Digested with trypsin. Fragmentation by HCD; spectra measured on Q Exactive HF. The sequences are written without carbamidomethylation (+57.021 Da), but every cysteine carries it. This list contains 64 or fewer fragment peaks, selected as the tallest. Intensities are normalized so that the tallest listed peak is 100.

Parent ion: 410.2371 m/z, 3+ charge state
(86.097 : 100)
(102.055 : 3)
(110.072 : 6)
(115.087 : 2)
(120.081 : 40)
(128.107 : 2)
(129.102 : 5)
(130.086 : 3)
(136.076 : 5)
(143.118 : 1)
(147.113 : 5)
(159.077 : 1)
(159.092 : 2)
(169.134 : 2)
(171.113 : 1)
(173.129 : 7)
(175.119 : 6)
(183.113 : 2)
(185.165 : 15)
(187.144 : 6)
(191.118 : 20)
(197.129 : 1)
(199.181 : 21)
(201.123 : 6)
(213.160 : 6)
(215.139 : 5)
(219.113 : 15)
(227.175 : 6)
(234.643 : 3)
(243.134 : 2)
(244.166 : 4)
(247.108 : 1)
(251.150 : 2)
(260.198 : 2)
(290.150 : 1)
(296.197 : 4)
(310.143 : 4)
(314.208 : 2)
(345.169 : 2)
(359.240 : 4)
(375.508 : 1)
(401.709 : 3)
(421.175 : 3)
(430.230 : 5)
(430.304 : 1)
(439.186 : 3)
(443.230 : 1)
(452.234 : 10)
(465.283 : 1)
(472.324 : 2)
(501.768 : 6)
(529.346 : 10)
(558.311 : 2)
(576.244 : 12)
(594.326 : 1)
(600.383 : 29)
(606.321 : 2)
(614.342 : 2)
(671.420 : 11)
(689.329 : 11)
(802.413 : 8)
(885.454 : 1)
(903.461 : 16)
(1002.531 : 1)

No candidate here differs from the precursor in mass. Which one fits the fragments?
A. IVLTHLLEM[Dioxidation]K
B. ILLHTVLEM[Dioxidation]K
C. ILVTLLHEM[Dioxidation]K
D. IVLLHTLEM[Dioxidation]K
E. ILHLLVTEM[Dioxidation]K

The peptide is ILVTLLHEM[Dioxidation]K (C).

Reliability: 90%
Peak assignments: 86.097: L/I immonium, 102.055: E immonium, 110.072: H immonium, 129.102: y1-H2O, 130.086: y1-NH3, 147.113: y1, 173.129: int VT-CO, 183.113: int VT-H2O, 185.165: int LV-CO, 187.144: int TL-CO, 197.129: int TL-H2O, 199.181: a2, 201.123: int VT, 213.160: int LV, 215.139: int TL, 227.175: b2, 251.150: int LH, 296.197: int LVT-H2O, 310.143: y2, 314.208: int LVT, 345.169: y5^2, 401.709: y6^2, 421.175: y3-H2O, 439.186: y3, 443.230: y7-H2O^2, 452.234: y7^2, 465.283: int TLLH, 501.768: y8^2, 558.311: y9^2, 576.244: y4, 689.329: y5, 802.413: y6, 885.454: y7-H2O, 903.461: y7, 1002.531: y8